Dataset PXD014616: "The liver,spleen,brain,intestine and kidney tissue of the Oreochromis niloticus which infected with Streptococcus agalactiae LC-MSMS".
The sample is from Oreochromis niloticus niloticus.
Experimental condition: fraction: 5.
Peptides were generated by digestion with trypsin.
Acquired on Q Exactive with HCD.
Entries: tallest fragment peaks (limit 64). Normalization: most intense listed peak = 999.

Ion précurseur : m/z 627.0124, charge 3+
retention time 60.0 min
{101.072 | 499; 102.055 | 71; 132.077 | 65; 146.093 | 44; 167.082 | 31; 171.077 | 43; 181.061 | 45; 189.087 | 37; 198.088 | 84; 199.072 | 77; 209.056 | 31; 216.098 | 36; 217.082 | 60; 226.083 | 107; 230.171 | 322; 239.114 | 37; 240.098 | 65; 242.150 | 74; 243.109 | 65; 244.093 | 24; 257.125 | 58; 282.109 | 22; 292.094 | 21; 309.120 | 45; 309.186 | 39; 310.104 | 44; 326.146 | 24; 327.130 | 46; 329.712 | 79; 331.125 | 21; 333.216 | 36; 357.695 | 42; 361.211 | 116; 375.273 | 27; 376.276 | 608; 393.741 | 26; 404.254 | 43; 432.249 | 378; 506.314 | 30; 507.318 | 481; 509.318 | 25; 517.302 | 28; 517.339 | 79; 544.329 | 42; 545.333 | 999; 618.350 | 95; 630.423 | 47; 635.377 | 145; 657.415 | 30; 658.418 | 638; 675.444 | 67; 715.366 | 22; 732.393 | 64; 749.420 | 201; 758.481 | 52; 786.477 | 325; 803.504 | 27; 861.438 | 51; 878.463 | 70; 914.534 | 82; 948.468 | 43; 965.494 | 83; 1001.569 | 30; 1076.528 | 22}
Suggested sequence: [TMT6plex]-MALLQQSENQMK[TMT6plex]
Confidence: secure
Also possible: none
Modifications: a TMT 6/10/11-plex tag on the N-terminus and a TMT 6/10/11-plex tag on K12; Calculated monoisotopic mass: 1878.0109 Da; Error: +2.4 ppm; Intensity explained: 86%; Backbone bonds with an ion: 11 of 11; Protein: Moesin a (MSN, A0A669F777); Position in protein: 431-442; Observed mass: 1878.015 Da
Peaks accounted for: 101.07 [imm. Q], 102.06 [imm. E], 189.09 [int(SE-28)], 198.09 [int(QS-18)], 199.07 [int(SE-18)], 216.10 [int(QS)], 217.08 [int(SE)], 226.08 [int(EN-18)], 230.17 [tag ion], 242.15 [int(LQ)], 243.11 [int(NQ)], 244.09 [int(EN)], 257.13 [int(QQ)], 331.13 [int(SEN)], 333.22 [a1], 361.21 [b1], 376.28 [y1], 404.25 [a2], 432.25 [b2], 507.32 [y2], 517.34 [a3], 545.33 [b3], 618.35 [y3-17], 630.42 [a4], 635.38 [y3], 658.42 [b4], 732.39 [y4-17], 749.42 [y4], 758.48 [a5], 786.48 [b5], 861.44 [y5-17], 878.46 [y5], 914.53 [b6], 948.47 [y6-17], 965.49 [y6], 1001.57 [b7], 1076.53 [y7-17]